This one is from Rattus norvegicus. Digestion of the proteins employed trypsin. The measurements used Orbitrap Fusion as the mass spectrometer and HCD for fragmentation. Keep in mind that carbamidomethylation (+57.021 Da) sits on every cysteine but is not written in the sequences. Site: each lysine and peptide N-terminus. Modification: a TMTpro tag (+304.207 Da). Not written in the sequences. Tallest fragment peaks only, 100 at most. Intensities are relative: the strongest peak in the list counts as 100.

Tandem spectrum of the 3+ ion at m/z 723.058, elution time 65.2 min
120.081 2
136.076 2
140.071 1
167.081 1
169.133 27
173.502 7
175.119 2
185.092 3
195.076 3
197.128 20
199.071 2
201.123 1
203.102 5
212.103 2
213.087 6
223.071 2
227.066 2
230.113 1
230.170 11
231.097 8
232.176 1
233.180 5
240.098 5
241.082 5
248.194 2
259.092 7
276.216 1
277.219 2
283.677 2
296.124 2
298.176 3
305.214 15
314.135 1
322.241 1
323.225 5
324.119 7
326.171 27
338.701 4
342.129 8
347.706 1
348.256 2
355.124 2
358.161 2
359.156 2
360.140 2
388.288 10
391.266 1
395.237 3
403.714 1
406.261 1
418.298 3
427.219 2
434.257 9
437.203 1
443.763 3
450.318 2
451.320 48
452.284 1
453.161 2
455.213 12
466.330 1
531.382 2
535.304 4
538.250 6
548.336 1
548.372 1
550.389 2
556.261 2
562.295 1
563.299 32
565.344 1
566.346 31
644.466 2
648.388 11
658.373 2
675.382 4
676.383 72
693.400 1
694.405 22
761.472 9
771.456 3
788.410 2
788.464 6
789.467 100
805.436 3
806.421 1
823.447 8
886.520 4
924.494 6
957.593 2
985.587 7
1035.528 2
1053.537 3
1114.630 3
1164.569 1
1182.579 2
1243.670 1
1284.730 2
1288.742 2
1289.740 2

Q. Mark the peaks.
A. 789.467 = b4, 676.383 = b3, 451.320 = y1, 563.299 = b2, 566.346 = y2, 326.171 = int PVE, 169.133 = int PV-28, 694.405 = y3, 197.128 = int PV, 305.214 = cleaved tag, 455.213 = int PVEE, 648.388 = a3, 761.472 = a4, 434.257 = b1, 231.097 = int ET, 823.447 = y4, 342.129 = int EET-18, 259.092 = int EE, 985.587 = b6, 213.087 = int ET-18, 924.494 = y5, 241.082 = int EE-18, 203.102 = int ET-28, 338.701 = y3-18^2, 535.304 = a2, 886.520 = b5, 771.456 = b4-18, 1114.630 = b7, 805.436 = y4-18, 1053.537 = y6, 360.140 = int EET, 957.593 = a6, 1182.579 = y7, 283.677 = y2^2, 358.161 = int VEE, 556.261 = int PVEET, 658.373 = b3-18, 359.156 = int TEQ, 1035.528 = y6-18, 548.336 = y2-18, 1243.670 = b8, 403.714 = y4-17^2, 1164.569 = y7-18, 406.261 = a1, 347.706 = y3^2, 806.421 = y4-17

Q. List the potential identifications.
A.
  EELLPVEETEQDK (secure)

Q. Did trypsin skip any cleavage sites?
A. None present.

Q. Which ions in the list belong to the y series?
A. y1, y2, y3, y4, y5, y6 and y7.